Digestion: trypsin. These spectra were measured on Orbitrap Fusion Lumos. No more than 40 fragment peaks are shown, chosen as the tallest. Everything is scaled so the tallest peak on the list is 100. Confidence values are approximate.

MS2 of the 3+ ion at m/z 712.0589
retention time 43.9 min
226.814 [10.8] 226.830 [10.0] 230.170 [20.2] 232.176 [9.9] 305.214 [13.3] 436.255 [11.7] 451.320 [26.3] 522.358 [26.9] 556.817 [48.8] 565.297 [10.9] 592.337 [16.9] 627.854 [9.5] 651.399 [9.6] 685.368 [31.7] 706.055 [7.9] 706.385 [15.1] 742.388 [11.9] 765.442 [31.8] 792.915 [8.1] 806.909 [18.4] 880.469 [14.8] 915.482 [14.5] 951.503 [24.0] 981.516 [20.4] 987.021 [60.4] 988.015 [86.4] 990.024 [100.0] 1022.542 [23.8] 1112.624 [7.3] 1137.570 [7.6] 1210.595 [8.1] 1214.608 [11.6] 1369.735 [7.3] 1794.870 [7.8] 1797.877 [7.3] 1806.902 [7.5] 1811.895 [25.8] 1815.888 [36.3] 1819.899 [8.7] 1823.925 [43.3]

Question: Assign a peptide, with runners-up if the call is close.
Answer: (tmtpro)-MEK(tmtpro)DAADNEAK(tmtpro)
ID confidence: high

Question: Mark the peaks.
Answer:
556.817	b4++
765.442	y4
685.368	b7++
522.358	y2
451.320	y1
951.503	y6
1022.542	y7
806.909	b9++
592.337	b5++
706.385	prec-NH3+++
880.469	y5
305.214	whole tag
742.388	b8++
436.255	b1
565.297	b2
651.399	y3
627.854	b6++
706.055	prec-H2O+++
1137.570	y8
1369.735	b7
1112.624	b4

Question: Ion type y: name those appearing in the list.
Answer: y1, y2, y3, y4, y5, y6, y7 and y8.